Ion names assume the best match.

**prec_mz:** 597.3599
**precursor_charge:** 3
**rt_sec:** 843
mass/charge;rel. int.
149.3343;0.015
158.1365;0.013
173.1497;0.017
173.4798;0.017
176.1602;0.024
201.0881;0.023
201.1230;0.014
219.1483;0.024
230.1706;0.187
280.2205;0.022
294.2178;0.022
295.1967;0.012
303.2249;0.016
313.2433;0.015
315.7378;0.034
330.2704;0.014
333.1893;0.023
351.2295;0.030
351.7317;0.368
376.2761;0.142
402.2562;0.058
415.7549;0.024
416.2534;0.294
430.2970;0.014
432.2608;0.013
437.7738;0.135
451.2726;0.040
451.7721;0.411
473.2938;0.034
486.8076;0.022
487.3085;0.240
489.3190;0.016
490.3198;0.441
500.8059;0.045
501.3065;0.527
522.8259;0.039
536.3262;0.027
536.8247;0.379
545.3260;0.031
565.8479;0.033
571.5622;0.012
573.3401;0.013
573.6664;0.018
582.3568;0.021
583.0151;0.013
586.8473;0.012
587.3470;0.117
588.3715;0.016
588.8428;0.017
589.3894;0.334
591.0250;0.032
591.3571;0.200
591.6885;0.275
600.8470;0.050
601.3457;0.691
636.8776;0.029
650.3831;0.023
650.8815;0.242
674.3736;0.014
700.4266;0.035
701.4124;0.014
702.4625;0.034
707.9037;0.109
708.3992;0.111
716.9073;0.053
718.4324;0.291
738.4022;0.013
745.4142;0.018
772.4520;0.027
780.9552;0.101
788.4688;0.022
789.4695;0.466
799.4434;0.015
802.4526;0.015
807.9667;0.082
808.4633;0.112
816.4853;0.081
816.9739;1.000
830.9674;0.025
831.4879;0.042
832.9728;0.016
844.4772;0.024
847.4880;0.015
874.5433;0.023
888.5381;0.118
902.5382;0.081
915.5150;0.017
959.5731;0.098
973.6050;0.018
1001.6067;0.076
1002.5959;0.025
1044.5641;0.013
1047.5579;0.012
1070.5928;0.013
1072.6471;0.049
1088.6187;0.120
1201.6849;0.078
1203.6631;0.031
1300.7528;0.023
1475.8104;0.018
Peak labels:
* 201.0881 = int. EA
* 230.1706 = intact tag
* 294.2178 = b1^2
* 295.1967 = y3^2
* 351.7317 = b2^2
* 376.2761 = y1
* 416.2534 = b3^2
* 451.7721 = b4^2
* 473.2938 = y2-NH3
* 490.3198 = y2
* 501.3065 = b5^2
* 536.8247 = b6^2
* 589.3894 = y3
* 591.3571 = parent-H2O^3
* 591.6885 = parent-NH3^3
* 601.3457 = b7^2
* 650.8815 = b8^2
* 700.4266 = y4-H2O
* 702.4625 = b2
* 707.9037 = b9^2
* 708.3992 = b9^2 M+1
* 718.4324 = y4
* 789.4695 = y5
* 874.5433 = a4
* 888.5381 = y6
* 902.5382 = b4
* 959.5731 = y7
* 973.6050 = a5
* 1001.6067 = b5
* 1072.6471 = b6
* 1088.6187 = y8
* 1201.6849 = b7
* 1300.7528 = b8
Suggested sequence: [TMT6plex]-K[TMT6plex]DEAVAEVNK[TMT6plex]
Posterior probability: 99%
Modifications: a TMT 6/10/11-plex tag on the N-terminus, a TMT 6/10/11-plex tag on K1 and a TMT 6/10/11-plex tag on K10; Elemental formula: C70[13C]12H139N16[15N]3O24; Theoretical neutral mass: 1789.0554 Da; Share of listed intensity explained: 66%; Bonds covered: 9 of 9; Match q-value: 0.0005; Source protein: Uncharacterized protein (CHLRE_02g075400v5, A0A2K3E051); Organism: Chlamydomonas reinhardtii; Order not fixed by the main ion series: none

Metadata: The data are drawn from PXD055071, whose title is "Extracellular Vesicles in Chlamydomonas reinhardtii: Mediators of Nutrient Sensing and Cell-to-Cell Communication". Source species: Chlamydomonas reinhardtii. Recorded for this sample: material: extracellular vesicles from culture medium. Cleavage enzyme: trypsin. Recorded with HCD fragmentation (instrument: Orbitrap Fusion).